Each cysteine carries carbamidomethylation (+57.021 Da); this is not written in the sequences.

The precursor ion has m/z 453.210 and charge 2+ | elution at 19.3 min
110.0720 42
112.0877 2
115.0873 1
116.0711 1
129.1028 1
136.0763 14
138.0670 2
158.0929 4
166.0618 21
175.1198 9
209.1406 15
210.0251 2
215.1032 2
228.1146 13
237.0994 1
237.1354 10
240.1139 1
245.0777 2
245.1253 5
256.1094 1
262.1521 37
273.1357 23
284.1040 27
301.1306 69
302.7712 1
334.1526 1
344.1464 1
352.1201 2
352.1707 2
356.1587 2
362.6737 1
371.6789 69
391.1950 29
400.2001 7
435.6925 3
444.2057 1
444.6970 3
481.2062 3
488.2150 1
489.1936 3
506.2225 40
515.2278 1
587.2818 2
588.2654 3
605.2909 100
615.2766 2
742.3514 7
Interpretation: YHVDSER - 0.75
Precursor neutral mass: 904.405 Da
Labelled peaks: 110.0720 -> H immonium, 112.0877 -> R-NH3 immonium, 136.0763 -> Y immonium, 158.0929 -> y(1)-NH3, 175.1198 -> y(1), 209.1406 -> int. HV-CO, 215.1032 -> int. VD, 237.1354 -> int. HV, 273.1357 -> a(2), 301.1306 -> b(2), 362.6737 -> y(6)-H2O²⁺, 371.6789 -> y(6)²⁺, 391.1950 -> y(3), 400.2001 -> b(3), 444.2057 -> p-H2O²⁺, 444.6970 -> p-NH3²⁺, 488.2150 -> y(4)-H2O, 489.1936 -> y(4)-NH3, 506.2225 -> y(4), 515.2278 -> b(4), 587.2818 -> y(5)-H2O, 588.2654 -> y(5)-NH3, 605.2909 -> y(5), 742.3514 -> y(6)

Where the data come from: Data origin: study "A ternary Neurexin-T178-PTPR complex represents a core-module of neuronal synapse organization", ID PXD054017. Species in the dataset: Mus musculus and Rattus norvegicus. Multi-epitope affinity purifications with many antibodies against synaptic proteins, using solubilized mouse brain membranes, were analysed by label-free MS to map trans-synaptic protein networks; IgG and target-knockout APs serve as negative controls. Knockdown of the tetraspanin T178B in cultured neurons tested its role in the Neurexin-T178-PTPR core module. Proteolysis was carried out with trypsin. The fragments were produced by HCD.